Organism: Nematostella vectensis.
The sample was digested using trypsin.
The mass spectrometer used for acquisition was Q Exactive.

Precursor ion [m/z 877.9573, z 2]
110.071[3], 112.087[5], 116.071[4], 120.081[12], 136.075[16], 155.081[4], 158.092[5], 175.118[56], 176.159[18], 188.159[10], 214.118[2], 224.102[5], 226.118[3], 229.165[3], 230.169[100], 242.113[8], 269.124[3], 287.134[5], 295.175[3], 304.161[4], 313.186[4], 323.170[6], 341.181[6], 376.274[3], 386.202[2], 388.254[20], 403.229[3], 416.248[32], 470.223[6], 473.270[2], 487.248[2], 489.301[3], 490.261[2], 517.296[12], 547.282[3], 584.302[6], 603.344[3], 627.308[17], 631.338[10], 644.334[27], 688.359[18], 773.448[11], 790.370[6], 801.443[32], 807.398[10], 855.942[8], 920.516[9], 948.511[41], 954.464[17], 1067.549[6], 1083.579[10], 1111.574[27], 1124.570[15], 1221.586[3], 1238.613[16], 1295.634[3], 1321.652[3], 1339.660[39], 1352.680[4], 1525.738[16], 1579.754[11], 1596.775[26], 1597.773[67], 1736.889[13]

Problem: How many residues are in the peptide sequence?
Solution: The peptide has 13 residues.

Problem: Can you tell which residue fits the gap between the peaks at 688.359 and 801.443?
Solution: Gap of 113.084 observed, consistent with residue mass 113.084 for leucine or isoleucine (L/I).

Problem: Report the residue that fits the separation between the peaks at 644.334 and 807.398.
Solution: For a gap of 163.064, the match is tyrosine (Y), with residue mass 163.063.

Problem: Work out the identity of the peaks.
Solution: {"y1": 175.12, "y2": 304.16, "y3": 403.23, "y4": 490.26, "y5": 547.28, "y6": 644.33, "y7": 807.40, "y8": 954.46, "y9": 1067.55, "y10": 1124.57, "y11": 1238.61, "y12": 1339.66, "b1": 416.25, "b2": 517.30, "b3": 631.34, "b4": 688.36, "b5": 801.44, "b6": 948.51, "b7": 1111.57, "b10": 1352.68, "y1-NH3": 158.09, "y2-NH3": 287.13, "y3-NH3": 386.20, "y6-NH3": 627.31, "y7-NH3": 790.37, "y11-NH3": 1221.59, "y12-H2O": 1321.65, "a1": 388.25, "a2": 489.30, "a3": 603.34, "a5": 773.45, "a6": 920.52, "a7": 1083.58, "internal PG": 155.08, "internal PGS-H2O": 224.10, "internal PGS": 242.11, "internal PGSV": 341.18, "internal PGSVE": 470.22, "immonium R-NH3": 112.09, "immonium F": 120.08, "immonium Y": 136.08, "cleaved tag": 230.17}

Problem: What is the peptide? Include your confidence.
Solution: (+229.16)-WTNGLFYPGSVER
Confidence in the match: very high

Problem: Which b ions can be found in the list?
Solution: b1, b2, b3, b4, b5, b6, b7 and b10.

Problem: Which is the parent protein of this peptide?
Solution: Tudor domain-containing protein (NEMVEDRAFT_v1g248415, A7T0X8), residues 420 to 432.